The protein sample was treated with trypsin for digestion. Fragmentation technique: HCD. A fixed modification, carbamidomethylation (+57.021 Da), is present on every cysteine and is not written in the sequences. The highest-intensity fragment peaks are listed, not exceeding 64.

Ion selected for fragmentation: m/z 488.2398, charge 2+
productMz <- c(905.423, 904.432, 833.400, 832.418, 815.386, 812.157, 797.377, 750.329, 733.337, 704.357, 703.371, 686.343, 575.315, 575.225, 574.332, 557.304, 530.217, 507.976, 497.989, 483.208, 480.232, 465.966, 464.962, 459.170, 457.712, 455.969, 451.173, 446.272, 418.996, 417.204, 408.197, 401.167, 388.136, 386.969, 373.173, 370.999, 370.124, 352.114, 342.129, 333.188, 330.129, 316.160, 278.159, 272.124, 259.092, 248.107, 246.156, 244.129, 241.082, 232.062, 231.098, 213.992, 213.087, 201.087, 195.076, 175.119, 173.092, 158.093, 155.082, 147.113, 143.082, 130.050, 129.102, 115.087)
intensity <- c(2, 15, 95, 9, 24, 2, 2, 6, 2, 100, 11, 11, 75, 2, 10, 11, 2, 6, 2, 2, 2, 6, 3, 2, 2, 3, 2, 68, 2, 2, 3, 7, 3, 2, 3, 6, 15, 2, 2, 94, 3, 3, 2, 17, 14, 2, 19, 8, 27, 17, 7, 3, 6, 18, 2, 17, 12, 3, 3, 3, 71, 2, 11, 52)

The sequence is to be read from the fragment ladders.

Precursor at m/z 488.2398 and 2+, hence neutral mass 974.465 Da.

y ions: C-terminus first, starting mass water plus a proton (19.018):
y1 175.119: +156.101 = R
y2 246.156: +71.037 = A
y3 333.188: +87.032 = S
y4 446.272: +113.084 = L/I
y5 575.315: +129.043 = a mass that would fit E
y6 704.357: +129.042 = E
y7 833.400: +129.043 = E
y8 904.432: +71.032 = A
Taking the last y ion from MH+ leaves 71.04 = A

The b ladder begins at 1.007 (a proton) and is read from the N-terminus:
b2 143.082: +142.075 = a mass that would fit A + A
b3 272.124: +129.042 = E
b4 401.167: +129.043 = E

Combined: AAEE(129.043 Da)LSAR. These steps give only the mass of each gap. Each L may be isoleucine.

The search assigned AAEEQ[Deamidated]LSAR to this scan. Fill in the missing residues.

129.043 = Q[Deamidated] (calculated 129.043)
Whole peptide: calculated 974.467 Da, measured 974.465.

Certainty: high
Interpreted peaks: 115.087 -> a2, 143.082 -> b2, 158.093 -> y1-NH3, 173.092 -> int(AE-CO), 175.119 -> y1, 201.087 -> int(AE), 231.098 -> int(EE-CO), 241.082 -> int(EE-H2O), 244.129 -> a3, 246.156 -> y2, 259.092 -> int(EE), 272.124 -> b3, 316.160 -> y3-NH3, 330.129 -> int(AEE), 333.188 -> y3, 370.124 -> int(EEQ[Deamidated]-H2O), 373.173 -> a4, 388.136 -> int(EEQ[Deamidated]), 401.167 -> b4, 408.197 -> y7-H2O^2, 417.204 -> y7^2, 446.272 -> y4, 459.170 -> int(AEEQ[Deamidated]), 557.304 -> y5-H2O, 575.315 -> y5, 686.343 -> y6-H2O, 704.357 -> y6, 815.386 -> y7-H2O, 833.400 -> y7, 904.432 -> y8